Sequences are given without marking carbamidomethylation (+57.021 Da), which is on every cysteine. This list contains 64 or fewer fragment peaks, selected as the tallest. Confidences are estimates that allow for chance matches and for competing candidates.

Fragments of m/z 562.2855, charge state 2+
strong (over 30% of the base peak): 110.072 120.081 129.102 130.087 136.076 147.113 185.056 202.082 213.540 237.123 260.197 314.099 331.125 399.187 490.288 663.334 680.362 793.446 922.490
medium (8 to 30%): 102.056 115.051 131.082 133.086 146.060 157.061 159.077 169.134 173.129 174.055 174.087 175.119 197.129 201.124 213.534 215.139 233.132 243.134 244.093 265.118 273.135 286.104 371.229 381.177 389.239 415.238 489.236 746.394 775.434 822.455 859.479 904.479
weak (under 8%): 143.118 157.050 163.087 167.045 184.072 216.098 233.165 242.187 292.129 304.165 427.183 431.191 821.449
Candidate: SNELW[+3.9949]TEIK (90%)
Modifications: oxidation to kynurenine on W5
Calculated monoisotopic mass: 1122.5557 Da
Error: +0.7 ppm
Bond coverage: 7 of 8
Protein match: Exportin-2 (CSE1L, P55060)
Organism: Homo sapiens
Neutral mass: 1122.556 Da
Stretches of unproven order: S1-N2
What each peak is: imm E at 102.056 | y1-H2O at 129.102 | y1-NH3 at 130.087 | y1 at 147.113 | a2 at 174.087 | b2-H2O at 184.072 | b2-NH3 at 185.056 | b2 at 202.082 | int(EL-CO) at 215.139 | int(NE-CO) at 216.098 | y2-H2O at 242.187 | int(EL) at 243.134 | int(NE) at 244.093 | y2 at 260.197 | int(W[+3.9949]T) at 292.129 | int(LW[+3.9949]) at 304.165 | b3-NH3 at 314.099 | b3 at 331.125 | y3-H2O at 371.229 | y3 at 389.239 | b4-NH3 at 427.183 | y4 at 490.288 | y5-NH3 at 663.334 | y5 at 680.362 | y6-H2O at 775.434 | y6 at 793.446 | y7-H2O at 904.479 | y7 at 922.490

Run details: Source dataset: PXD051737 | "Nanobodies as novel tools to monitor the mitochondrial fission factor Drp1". Organism of origin: Homo sapiens. Recorded for this sample: strain: HEK293; material: cell lysate pull-down (bound fraction); extract: nanotrap immunoprecipitation. Protease: trypsin. Instrument = Q Exactive HF. These are deconvoluted peaks, so an ion of higher charge, the precursor included, can appear at its 1+ m/z.